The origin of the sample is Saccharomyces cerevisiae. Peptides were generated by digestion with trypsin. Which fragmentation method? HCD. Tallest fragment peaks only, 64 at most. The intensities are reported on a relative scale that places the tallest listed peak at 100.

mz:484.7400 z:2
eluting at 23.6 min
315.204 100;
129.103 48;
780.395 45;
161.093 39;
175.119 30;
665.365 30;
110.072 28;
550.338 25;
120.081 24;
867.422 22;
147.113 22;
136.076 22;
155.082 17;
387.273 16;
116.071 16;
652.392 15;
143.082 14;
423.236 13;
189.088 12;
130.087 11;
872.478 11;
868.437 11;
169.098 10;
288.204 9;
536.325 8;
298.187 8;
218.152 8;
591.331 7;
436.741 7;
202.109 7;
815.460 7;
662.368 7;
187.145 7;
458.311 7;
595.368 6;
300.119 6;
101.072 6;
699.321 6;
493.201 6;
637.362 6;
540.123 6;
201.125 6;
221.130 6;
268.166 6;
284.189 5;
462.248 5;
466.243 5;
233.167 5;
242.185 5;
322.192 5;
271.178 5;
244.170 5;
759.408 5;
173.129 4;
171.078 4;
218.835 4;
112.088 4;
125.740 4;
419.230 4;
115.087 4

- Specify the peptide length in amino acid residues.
  It contains 8 residues.

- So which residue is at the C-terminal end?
  R (arginine).

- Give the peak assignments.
  - immonium R-NH3, 112.09
- immonium Y, 136.08
- a(2), 161.09
- b(2)-H2O, 171.08
- y(1), 175.12
- b(2), 189.09
- y(2)-NH3, 271.18
- y(2), 288.20
- y(3), 387.27
- y(4), 550.34
- y(5), 665.37
- y(6), 780.40
- y(7), 867.42

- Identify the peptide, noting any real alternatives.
  TSDDYVLR - 99%

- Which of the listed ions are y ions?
  y1, y2, y3, y4, y5, y6 and y7.